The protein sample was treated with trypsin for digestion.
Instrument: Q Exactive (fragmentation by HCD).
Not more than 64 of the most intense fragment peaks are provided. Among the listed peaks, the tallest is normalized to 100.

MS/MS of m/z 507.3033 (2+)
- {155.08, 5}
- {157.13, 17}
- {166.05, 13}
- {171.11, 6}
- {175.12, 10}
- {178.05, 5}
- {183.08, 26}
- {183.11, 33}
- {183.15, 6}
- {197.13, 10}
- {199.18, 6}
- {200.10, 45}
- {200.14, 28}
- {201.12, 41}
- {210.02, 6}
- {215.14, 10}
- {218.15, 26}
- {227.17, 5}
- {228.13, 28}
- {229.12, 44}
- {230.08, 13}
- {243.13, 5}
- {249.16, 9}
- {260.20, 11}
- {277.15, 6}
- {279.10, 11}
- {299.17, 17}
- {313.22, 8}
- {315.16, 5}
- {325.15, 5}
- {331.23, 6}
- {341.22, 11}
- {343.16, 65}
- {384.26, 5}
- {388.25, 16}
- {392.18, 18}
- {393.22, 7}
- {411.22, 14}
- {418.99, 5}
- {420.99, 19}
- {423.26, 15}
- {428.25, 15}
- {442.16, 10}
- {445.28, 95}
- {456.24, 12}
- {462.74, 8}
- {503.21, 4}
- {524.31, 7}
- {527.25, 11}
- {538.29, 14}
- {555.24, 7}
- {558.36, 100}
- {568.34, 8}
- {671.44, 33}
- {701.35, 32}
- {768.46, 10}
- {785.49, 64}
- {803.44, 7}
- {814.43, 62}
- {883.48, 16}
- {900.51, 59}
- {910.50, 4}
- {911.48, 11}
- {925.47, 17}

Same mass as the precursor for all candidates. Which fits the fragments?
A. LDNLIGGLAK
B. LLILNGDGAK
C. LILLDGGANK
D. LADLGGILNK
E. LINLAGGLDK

Final answer: A, LDNLIGGLAK. Counting the matched b and y ions gives 11 for A, 3 for B, 2 for C, 1 for D and 3 for E.

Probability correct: 99%
Assignments: 218.15 -> y2, 331.23 -> y3, 388.25 -> y4, 445.28 -> y5, 558.36 -> y6, 671.44 -> y7, 785.49 -> y8, 900.51 -> y9, 229.12 -> b2, 343.16 -> b3, 456.24 -> b4, 200.14 -> y2-H2O, 313.22 -> y3-H2O, 428.25 -> y5-NH3, 768.46 -> y8-NH3, 883.48 -> y9-NH3, 325.15 -> b3-H2O, 201.12 -> a2, 315.16 -> a3, 171.11 -> int IG, 199.18 -> int LI-CO, 227.17 -> int LI, 228.13 -> int NL, 230.08 -> int DN, 299.17 -> int GGLA, 341.22 -> int NLI